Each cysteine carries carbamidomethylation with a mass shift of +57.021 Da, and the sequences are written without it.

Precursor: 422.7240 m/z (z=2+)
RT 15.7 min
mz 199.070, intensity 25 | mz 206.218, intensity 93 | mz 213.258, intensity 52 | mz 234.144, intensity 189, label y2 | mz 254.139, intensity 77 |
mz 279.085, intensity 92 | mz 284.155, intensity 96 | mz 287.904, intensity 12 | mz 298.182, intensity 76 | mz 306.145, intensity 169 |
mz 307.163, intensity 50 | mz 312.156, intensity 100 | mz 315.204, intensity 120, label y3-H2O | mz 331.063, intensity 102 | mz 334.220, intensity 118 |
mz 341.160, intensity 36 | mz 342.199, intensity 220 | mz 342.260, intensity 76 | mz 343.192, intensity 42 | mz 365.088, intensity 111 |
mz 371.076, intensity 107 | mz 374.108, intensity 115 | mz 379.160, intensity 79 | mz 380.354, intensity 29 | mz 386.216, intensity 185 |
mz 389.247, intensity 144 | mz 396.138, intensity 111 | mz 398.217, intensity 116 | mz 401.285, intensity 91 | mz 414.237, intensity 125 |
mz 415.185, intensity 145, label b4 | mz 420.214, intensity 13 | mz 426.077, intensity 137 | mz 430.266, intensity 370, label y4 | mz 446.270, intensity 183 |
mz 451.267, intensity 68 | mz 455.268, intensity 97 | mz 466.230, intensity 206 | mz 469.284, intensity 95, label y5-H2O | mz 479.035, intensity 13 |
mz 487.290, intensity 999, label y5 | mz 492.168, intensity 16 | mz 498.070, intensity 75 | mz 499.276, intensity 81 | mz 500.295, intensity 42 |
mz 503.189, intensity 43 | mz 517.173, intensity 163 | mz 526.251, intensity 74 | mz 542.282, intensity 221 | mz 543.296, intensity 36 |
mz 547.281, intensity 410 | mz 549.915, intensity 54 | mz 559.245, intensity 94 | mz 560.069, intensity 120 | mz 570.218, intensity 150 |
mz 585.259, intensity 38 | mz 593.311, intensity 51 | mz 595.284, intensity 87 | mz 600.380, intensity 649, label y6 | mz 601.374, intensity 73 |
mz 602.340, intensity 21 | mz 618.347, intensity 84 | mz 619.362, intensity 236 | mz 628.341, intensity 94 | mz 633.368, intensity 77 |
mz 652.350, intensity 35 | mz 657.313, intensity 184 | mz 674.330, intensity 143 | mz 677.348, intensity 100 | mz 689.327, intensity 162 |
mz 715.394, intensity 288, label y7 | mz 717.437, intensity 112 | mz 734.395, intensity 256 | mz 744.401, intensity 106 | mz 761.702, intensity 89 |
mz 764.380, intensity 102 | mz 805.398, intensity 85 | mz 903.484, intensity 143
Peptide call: EDIGPVSK, 0.99
PTMs: none | Elemental formula: C36H61N9O14 | Error: -0.4 ppm | Matched intensity: 28% | Cleavages seen: 5 of 7 | Order not shown by the fragments: P5-V6, S7-K8

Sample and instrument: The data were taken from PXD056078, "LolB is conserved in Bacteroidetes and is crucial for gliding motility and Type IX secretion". The sample was sourced from Flavobacterium johnsoniae. The digesting enzyme was trypsin. The peptides were measured on timsTOF Pro.